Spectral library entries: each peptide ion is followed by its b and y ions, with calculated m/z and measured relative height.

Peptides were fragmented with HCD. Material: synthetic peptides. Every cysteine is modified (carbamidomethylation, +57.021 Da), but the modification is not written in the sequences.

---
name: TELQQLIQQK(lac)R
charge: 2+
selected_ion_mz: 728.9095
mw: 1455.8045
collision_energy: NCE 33
peak_mz: [175.119, 231.098, 344.182, 375.235, 472.240, 503.294, 557.322, 600.299, 631.352, 713.383, 744.436, 857.520, 985.579, 1113.637, 1226.722]
relInt: [5986, 8154, 1788, 1677, 955, 4114, 177, 1051, 8413, 690, 9453, 7378, 10000, 4446, 2258]
ann: ["y1", "b2", "b3", "y2", "b4", "y3", "y8²⁺", "b5", "y4", "b6", "y5", "y6", "y7", "y8", "y9"]

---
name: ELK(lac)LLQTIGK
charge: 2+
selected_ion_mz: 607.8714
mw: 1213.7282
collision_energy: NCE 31
peak_mz: [147.113, 204.134, 243.134, 317.218, 386.750, 399.242, 418.266, 443.250, 449.766, 486.808, 546.325, 556.334, 659.409, 669.418, 772.493, 797.477, 898.524, 972.609, 1068.630, 1085.693]
relInt: [2407, 7344, 1475, 2363, 24, 284, 4641, 3718, 45, 1899, 3999, 679, 10000, 124, 9307, 86, 35, 3569, 26, 47]
ann: ["y1", "y2", "b2", "y3", "y7²⁺", "b6²⁺", "y4", "b3", "b7²⁺", "y8²⁺", "y5", "b4", "y6", "b5", "y7", "b6", "b7", "y8", "b9", "y9"]

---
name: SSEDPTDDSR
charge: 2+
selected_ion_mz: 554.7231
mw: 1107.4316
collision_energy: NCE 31
peak_mz: [175.071, 175.119, 262.151, 304.114, 345.656, 377.178, 403.170, 419.141, 467.691, 492.205, 516.194, 593.253, 690.305, 805.332, 847.295, 934.375, 1021.407]
relInt: [2747, 1122, 2458, 614, 2269, 917, 424, 854, 44, 551, 87, 867, 10000, 2177, 75, 1036, 67]
ann: ["b2", "y1", "y2", "b3", "y6²⁺", "y3", "y7²⁺", "b4", "y8²⁺", "y4", "b5", "y5", "y6", "y7", "b8", "y8", "y9"]

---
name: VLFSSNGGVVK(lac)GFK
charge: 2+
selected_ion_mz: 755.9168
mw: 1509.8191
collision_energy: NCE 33
peak_mz: [147.113, 213.160, 294.181, 351.203, 360.228, 447.260, 551.319, 650.387, 749.456, 806.477, 863.499, 960.515]
relInt: [1334, 10000, 526, 3147, 1205, 347, 5688, 3918, 618, 2262, 5859, 262]
ann: ["y1", "b2", "y2", "y3", "b3", "b4", "y4", "y5", "y6", "y7", "y8", "b10"]

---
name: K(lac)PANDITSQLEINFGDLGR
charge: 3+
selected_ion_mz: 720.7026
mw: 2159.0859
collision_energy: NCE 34
peak_mz: [175.119, 232.140, 298.176, 345.224, 356.187, 369.213, 406.711, 450.227, 460.251, 483.256, 514.256, 517.273, 570.798, 598.283, 664.341, 711.367, 778.384, 812.415, 822.417, 891.468, 899.447, 980.492, 1020.511, 1027.505, 1133.595, 1140.589, 1261.654, 1269.632, 1348.686]
relInt: [2537, 986, 492, 5811, 698, 730, 2717, 186, 849, 1047, 253, 5264, 645, 4207, 4324, 3748, 10000, 2703, 165, 7012, 948, 171, 5518, 4419, 2294, 1120, 199, 1558, 420]
ann: ["y1", "y2", "b2", "y3", "b6²⁺", "b3", "b7²⁺", "b8²⁺", "y4", "b4", "b9²⁺", "y5", "b10²⁺", "b5", "y6", "b6", "y7", "b7", "b14²⁺", "y8", "b8", "y18²⁺", "y9", "b9", "y10", "b10", "y11", "b11", "y12"]

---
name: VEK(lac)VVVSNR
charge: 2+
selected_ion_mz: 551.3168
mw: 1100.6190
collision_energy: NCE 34
peak_mz: [175.119, 229.118, 289.162, 337.203, 376.194, 429.234, 437.261, 475.262, 501.783, 528.303, 574.331, 627.371, 673.399, 726.440, 873.515, 1002.558]
relInt: [1263, 1418, 324, 15, 2451, 4895, 508, 4253, 82, 761, 10000, 184, 8677, 14, 5708, 919]
ann: ["y1", "b2", "y2", "y6²⁺", "y3", "b3", "y7²⁺", "y4", "y8²⁺", "b4", "y5", "b5", "y6", "b6", "y7", "y8"]

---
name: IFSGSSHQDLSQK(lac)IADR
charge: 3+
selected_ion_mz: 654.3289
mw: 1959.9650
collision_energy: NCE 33
peak_mz: [175.119, 181.095, 261.160, 290.146, 348.192, 361.183, 401.725, 445.241, 474.267, 579.277, 674.383, 691.855, 735.371, 778.887, 802.442, 807.398, 844.395, 850.914, 889.474, 924.448, 959.422, 1002.558, 1117.585, 1245.643, 1287.596, 1382.702, 1469.734]
relInt: [3396, 127, 2201, 766, 248, 2710, 133, 589, 2754, 153, 2415, 2922, 818, 580, 1501, 1578, 188, 10000, 3879, 3813, 713, 2344, 4124, 3804, 174, 650, 222]
ann: ["y1", "y3²⁺", "b2", "y2", "b3", "y3", "y6²⁺", "y7²⁺", "y4", "b6", "y5", "y11²⁺", "y12²⁺", "y13²⁺", "y6", "y14²⁺", "b8", "y15²⁺", "y7", "y16²⁺", "b9", "y8", "y9", "y10", "b12", "y11", "y12"]

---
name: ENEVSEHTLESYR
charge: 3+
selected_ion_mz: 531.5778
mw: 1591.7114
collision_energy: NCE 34
peak_mz: [175.119, 244.093, 338.182, 373.135, 425.214, 453.227, 517.749, 554.257, 561.265, 610.799, 667.341, 675.320, 732.342, 768.389, 905.448, 1034.490, 1121.522]
relInt: [3499, 1703, 602, 497, 3923, 5356, 812, 4985, 7012, 2439, 6099, 995, 283, 10000, 3250, 629, 1572]
ann: ["y1", "b2", "y2", "b3", "y3", "y7²⁺", "y8²⁺", "y4", "y9²⁺", "y10²⁺", "y5", "y11²⁺", "y12²⁺", "y6", "y7", "y8", "y9"]

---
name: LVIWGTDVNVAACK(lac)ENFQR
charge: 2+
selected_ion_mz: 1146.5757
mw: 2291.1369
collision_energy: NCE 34
peak_mz: [175.119, 213.160, 303.178, 326.244, 450.246, 512.323, 564.289, 569.345, 670.392, 693.331, 785.419, 884.488, 893.448, 921.956, 1780.828]
relInt: [3176, 10000, 985, 2788, 1409, 1204, 2834, 990, 373, 1591, 490, 431, 1892, 1892, 1747]
ann: ["y1", "b2", "y2", "b3", "y3", "b4", "y4", "b5", "b6", "y5", "b7", "b8", "y6", "b16²⁺", "y15"]

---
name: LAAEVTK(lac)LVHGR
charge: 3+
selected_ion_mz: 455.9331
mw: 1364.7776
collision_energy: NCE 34
peak_mz: [175.119, 185.103, 185.128, 232.140, 234.638, 256.166, 291.180, 369.199, 385.208, 391.238, 441.761, 468.268, 491.296, 555.817, 581.352, 591.336, 626.854, 781.468, 785.440, 882.516, 981.584, 1110.627]
relInt: [4622, 200, 4834, 3735, 218, 646, 146, 6099, 179, 5234, 3159, 6504, 1595, 561, 8228, 529, 366, 8174, 167, 10000, 3689, 833]
ann: ["y1", "y3²⁺", "b2", "y2", "y4²⁺", "b3", "y5²⁺", "y3", "b4", "y6²⁺", "y7²⁺", "y4", "y8²⁺", "y9²⁺", "y5", "y10²⁺", "y11²⁺", "y6", "b7", "y7", "y8", "y9"]

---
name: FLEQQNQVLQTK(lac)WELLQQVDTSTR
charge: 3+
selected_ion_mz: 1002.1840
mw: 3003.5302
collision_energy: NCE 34
peak_mz: [175.119, 261.160, 276.167, 363.199, 464.246, 579.273, 678.342, 806.400, 858.441, 888.421, 934.459, 987.489, 1047.543, 1100.573, 1160.627, 1228.632, 1289.670, 1475.749]
relInt: [5063, 2400, 1136, 2405, 6670, 7354, 5034, 7354, 1572, 2145, 10000, 4016, 8066, 1812, 5391, 1755, 4573, 4480]
ann: ["y1", "b2", "y2", "y3", "y4", "y5", "y6", "y7", "b13²⁺", "b7", "y8", "b8", "y9", "b9", "y10", "b10", "y11", "y12"]

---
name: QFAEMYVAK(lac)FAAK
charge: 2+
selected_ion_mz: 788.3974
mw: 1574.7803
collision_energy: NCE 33
peak_mz: [147.113, 218.150, 276.134, 289.187, 347.171, 403.742, 436.255, 476.214, 607.254, 636.372, 707.409, 806.477, 940.423, 969.540, 1100.581, 1229.623, 1300.661, 1447.729]
relInt: [2964, 3228, 3840, 4448, 3530, 181, 7480, 1130, 282, 5083, 10000, 8481, 801, 9961, 6489, 4116, 6235, 743]
ann: ["y1", "y2", "b2", "y3", "b3", "y7²⁺", "y4", "b4", "b5", "y5", "y6", "y7", "b8", "y8", "y9", "y10", "y11", "y12"]

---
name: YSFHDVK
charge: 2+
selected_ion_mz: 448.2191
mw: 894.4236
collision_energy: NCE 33
peak_mz: [147.113, 246.181, 249.637, 251.103, 323.171, 361.208, 366.687, 498.267, 535.230, 645.336, 650.257, 732.367, 749.325]
relInt: [9995, 9131, 695, 2039, 1002, 3796, 1486, 6260, 956, 4763, 4507, 10000, 219]
ann: ["y1", "y2", "y4²⁺", "b2", "y5²⁺", "y3", "y6²⁺", "y4", "b4", "y5", "b5", "y6", "b6"]

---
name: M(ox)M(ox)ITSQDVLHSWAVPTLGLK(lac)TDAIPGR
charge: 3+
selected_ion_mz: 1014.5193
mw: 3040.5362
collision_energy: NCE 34
peak_mz: [165.100, 175.119, 232.140, 295.078, 329.193, 442.277, 509.210, 513.314, 729.389, 766.847, 929.505, 1099.611, 1410.795]
relInt: [897, 5522, 980, 2839, 4221, 1971, 1196, 3181, 2242, 1588, 2773, 4946, 10000]
ann: ["y3²⁺", "y1", "y2", "b2", "y3", "y4", "b4", "y5", "y7", "b13²⁺", "y8", "y10", "y13"]